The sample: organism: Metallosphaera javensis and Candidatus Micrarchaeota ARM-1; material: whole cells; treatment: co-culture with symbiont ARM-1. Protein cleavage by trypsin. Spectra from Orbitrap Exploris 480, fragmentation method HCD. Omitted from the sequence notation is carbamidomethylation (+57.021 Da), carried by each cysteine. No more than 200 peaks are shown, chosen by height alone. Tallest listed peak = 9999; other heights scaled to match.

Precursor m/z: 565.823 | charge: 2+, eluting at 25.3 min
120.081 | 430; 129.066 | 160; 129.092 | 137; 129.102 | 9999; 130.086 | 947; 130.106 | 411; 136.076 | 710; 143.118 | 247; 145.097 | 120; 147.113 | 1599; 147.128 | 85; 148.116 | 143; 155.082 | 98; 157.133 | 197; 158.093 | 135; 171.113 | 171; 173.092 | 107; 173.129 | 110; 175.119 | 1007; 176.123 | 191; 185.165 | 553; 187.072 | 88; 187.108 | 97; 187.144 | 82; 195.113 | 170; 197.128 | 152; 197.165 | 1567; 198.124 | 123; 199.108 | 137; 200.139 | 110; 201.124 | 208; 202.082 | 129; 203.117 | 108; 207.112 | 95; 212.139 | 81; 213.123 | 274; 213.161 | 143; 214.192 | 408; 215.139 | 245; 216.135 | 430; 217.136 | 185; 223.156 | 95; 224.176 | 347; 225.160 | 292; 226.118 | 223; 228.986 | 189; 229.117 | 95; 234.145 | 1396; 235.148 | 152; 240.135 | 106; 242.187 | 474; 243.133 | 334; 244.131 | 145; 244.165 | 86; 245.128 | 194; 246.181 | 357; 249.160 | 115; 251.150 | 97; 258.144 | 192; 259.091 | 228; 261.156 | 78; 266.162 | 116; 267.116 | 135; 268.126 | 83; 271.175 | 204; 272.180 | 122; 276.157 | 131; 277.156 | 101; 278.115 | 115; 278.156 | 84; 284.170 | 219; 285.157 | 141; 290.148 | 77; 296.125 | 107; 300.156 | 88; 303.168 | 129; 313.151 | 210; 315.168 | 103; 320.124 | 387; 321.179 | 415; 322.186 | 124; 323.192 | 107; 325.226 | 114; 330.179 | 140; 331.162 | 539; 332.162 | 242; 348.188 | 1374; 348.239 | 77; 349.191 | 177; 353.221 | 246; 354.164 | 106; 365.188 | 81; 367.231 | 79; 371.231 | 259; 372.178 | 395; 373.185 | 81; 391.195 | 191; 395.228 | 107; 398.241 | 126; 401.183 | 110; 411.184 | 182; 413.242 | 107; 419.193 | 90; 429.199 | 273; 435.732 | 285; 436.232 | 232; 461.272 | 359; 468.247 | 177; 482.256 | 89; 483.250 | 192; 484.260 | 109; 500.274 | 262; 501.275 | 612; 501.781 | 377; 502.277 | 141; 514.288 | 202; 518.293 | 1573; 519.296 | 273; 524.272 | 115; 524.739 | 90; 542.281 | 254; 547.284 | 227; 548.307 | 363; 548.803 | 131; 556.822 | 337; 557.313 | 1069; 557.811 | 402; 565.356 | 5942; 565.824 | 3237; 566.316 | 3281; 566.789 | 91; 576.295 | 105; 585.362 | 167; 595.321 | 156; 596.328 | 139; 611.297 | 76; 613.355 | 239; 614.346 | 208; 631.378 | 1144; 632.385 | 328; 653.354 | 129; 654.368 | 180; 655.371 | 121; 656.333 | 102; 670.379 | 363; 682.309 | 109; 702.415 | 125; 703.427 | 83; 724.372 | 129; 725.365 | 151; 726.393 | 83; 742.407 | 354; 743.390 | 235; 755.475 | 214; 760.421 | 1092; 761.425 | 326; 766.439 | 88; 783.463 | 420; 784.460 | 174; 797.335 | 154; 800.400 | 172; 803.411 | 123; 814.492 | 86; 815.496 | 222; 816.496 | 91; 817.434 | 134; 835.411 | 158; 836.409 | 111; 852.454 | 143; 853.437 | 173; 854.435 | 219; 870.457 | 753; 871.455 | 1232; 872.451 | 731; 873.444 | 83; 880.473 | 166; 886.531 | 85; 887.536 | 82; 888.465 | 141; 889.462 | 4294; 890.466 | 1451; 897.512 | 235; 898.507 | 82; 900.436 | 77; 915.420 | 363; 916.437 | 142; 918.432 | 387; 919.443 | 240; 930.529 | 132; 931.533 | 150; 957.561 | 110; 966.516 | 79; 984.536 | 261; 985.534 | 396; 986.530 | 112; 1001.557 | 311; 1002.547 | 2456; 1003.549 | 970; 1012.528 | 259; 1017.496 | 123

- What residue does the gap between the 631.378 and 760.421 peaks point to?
  Delta = 129.043; match: glutamate (E) (residue mass 129.043).

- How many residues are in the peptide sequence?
  10 residues.

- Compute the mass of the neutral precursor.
  With 1.00728 as the proton mass, (m/z − 1.00728) × 2 = 1129.631 Da.

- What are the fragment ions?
  147.113 -> y1, 234.145 -> y2, 348.188 -> y3, 461.272 -> y4, 518.293 -> y5, 631.378 -> y6, 760.421 -> y7, 889.462 -> y8, 1002.547 -> y9, 242.187 -> b2, 371.231 -> b3, 500.274 -> b4, 613.355 -> b5, 670.379 -> b6, 783.463 -> b7, 897.512 -> b8, 984.536 -> b9, 129.102 -> y1-H2O, 130.086 -> y1-NH3, 216.135 -> y2-H2O, 330.179 -> y3-H2O, 331.162 -> y3-NH3, 614.346 -> y6-NH3, 742.407 -> y7-H2O, 743.390 -> y7-NH3, 871.455 -> y8-H2O, 224.176 -> b2-H2O, 225.160 -> b2-NH3, 353.221 -> b3-H2O, 482.256 -> b4-H2O, 483.250 -> b4-NH3, 653.354 -> b6-NH3, 766.439 -> b7-NH3, 880.473 -> b8-NH3, 484.260 -> b9-NH3^2, 214.192 -> a2, 585.362 -> a5, 556.822 -> p-H2O^2, 557.313 -> p-NH3^2, 565.824 -> p^2, 143.118 -> LG-CO internal, 171.113 -> LG internal, 202.082 -> NS internal, 215.139 -> IE-CO internal, 243.133 -> IE internal, 259.091 -> EE internal, 285.157 -> GLN internal, 300.156 -> ELG internal, 315.168 -> LNS internal, 354.164 -> IEE-H2O internal, 372.178 -> IEE internal, 398.241 -> LGLN internal, 413.242 -> ELGL internal, 429.199 -> EELG internal, 130.106 -> y1-H2O+i, 148.116 -> y1+i, 235.148 -> y2+i, 332.162 -> y3-NH3+i, 349.191 -> y3+i, 373.185 -> IEE internal+i, 519.296 -> y5+i, 557.811 -> p-NH3^2+i, 632.385 -> y6+i, 761.425 -> y7+i, 784.460 -> b7+i, 872.451 -> y8-H2O+i, 890.466 -> y8+i, 898.507 -> b8+i, 1003.549 -> y9+i

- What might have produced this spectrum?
  KIEELGLNSK - 0.99